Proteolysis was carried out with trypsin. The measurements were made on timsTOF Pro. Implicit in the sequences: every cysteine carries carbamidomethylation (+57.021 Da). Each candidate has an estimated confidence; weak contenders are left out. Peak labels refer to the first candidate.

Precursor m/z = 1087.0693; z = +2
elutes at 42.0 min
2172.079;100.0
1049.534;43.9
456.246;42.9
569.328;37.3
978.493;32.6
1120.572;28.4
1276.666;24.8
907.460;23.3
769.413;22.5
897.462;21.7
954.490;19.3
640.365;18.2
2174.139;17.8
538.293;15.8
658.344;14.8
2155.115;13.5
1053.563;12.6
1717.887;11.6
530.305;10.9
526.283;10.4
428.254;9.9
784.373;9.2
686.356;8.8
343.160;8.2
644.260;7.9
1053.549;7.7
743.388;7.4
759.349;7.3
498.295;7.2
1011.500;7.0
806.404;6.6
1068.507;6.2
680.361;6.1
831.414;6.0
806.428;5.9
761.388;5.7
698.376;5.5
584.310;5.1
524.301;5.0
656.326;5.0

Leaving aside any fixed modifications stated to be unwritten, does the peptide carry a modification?
No modification to report.

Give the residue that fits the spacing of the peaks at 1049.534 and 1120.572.
The peaks are 71.038 apart, matching alanine (A) with residue mass 71.037.

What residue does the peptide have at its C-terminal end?
It is arginine (R).

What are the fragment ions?
530.305 → y5
806.404 → y7 +FE
907.460 → y8 +T
978.493 → y9 +A
1049.534 → y10 +A
1120.572 → y11 +A
1276.666 → y13 +GV
1717.887 → y17
343.160 → b4
456.246 → b5 +L
569.328 → b6 +I
640.365 → b7 +A
769.413 → b8 +E
897.462 → b9 +Q
954.490 → b10 +G
1053.563 → b11 +V

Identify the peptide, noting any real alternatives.
AAAELIAEQGVAAATFENIGAR, 0.99

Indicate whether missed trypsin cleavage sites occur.
Missed cleavages: none.

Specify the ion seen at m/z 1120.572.
Ion y11 is the peak at m/z 1120.572: the last 11 residues (AAATFENIGAR), charge 1+.